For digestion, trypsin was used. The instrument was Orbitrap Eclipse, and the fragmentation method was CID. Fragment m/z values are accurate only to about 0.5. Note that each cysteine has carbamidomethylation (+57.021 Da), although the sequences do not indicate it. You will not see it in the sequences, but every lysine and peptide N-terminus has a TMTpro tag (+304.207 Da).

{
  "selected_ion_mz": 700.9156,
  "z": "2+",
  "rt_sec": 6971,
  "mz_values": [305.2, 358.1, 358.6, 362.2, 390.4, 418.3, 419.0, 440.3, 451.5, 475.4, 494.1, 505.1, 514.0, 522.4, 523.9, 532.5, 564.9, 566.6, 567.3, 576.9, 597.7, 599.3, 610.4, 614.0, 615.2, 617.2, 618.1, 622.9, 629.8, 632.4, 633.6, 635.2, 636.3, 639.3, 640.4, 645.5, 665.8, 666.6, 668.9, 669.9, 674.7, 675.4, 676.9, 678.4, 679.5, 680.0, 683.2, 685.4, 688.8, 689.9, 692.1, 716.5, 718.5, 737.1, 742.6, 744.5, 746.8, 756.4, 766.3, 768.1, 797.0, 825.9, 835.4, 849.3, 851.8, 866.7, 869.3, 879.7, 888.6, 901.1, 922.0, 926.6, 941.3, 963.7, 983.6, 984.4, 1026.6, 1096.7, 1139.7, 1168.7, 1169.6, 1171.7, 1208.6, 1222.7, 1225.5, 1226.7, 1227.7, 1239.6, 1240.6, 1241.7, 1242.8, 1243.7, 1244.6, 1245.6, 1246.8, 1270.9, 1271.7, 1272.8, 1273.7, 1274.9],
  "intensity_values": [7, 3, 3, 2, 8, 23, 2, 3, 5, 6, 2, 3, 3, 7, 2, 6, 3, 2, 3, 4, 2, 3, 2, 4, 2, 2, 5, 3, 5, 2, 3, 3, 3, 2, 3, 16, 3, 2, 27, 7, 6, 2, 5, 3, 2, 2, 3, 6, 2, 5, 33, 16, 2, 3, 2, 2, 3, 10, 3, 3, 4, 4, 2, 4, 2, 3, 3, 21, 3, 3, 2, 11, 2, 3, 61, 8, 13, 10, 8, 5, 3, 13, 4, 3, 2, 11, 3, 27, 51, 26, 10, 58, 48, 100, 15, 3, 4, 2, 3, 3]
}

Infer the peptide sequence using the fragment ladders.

Precursor m/z 700.9156 at 2+ works out to 1399.817 Da neutral mass.

The y-ion series, read from the C-terminus, with a start of 19.018 (water plus a proton):
y(n) 522.4: +503.4 = tentatively A + K(+304.21), order unknown
y(n) 685.4: +163.0 = Y
y(n) 756.4: +71.0 = A
y(n) 926.6: +170.2 = tentatively A + V, or G + L/I, order unknown
y(n) 983.6: +57.0 = G
MH+ exceeds the last y ion by 417.2, corresponding to L/I with the terminal +304.21

b ladder from the N-terminus, baseline proton = 1.007:
b1 418.3: +417.3 = L/I with the terminal +304.21
b2 475.4: +57.1 = G
b3 532.5: +57.1 = G
b4 645.5: +113.0 = L/I
b5 716.5: +71.0 = A
b6 879.7: +163.2 = Y
b7 1026.6: +146.9 = F
b8 1139.7: +113.1 = L/I
b9 1226.7: +87.0 = S
Mass difference, last b ion to MH+ minus H2O: 156.1 = R

Peptide: LGGIAYFLSR | calculated mass: 1399.815 Da. The masses do not tell L from I, so that choice is not read from the ladders.

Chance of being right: 99%
Peak assignments: 522.4 -> y4 | 685.4 -> y5 | 756.4 -> y6 | 926.6 -> y8 | 983.6 -> y9 | 418.3 -> b1 | 475.4 -> b2 | 532.5 -> b3 | 645.5 -> b4 | 716.5 -> b5 | 879.7 -> b6 | 1026.6 -> b7 | 1139.7 -> b8 | 1226.7 -> b9 | 390.4 -> a1 | 692.1 -> precursor-H2O++ | 984.4 -> y9 isotope | 1227.7 -> b9 isotope